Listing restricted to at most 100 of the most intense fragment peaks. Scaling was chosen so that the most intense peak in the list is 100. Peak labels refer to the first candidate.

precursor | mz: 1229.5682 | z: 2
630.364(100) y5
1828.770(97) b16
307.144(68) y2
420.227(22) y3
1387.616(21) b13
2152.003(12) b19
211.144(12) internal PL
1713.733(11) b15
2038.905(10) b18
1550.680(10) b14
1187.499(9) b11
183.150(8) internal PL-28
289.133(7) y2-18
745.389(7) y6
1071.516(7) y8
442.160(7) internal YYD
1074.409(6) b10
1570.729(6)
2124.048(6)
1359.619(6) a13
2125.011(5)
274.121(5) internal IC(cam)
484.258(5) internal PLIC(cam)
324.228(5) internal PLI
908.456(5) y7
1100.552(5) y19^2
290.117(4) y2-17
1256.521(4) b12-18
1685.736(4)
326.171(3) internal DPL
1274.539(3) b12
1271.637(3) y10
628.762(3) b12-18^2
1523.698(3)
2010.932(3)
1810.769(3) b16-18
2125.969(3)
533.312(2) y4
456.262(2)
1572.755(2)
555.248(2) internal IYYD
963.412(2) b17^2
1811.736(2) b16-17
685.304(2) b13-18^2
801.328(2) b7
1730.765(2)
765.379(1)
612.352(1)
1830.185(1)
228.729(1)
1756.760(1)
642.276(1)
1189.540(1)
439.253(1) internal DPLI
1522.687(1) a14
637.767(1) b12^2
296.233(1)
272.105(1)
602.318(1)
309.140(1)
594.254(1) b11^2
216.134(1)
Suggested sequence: C(pyrocam)DSGIREGSEISIYYDPLIC(cam)K [75%] / other [25%]
Measured neutral mass: 2457.122 Da

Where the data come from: The sample comes from Caenorhabditis elegans. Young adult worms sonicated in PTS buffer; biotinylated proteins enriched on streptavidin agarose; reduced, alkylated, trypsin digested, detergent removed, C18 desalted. Sample conditions: material: whole animals, neuronal proteins labelled by TurboID; genotype: pan-neuronal pkc-1(A160E) gain of function; pan-neuronal TurboID; time: young adult; extract: streptavidin-enriched proteins, total peptides. Enzymatic digestion was performed using trypsin. Mass spectrometer: Q Exactive HF. Fragmentation method: HCD.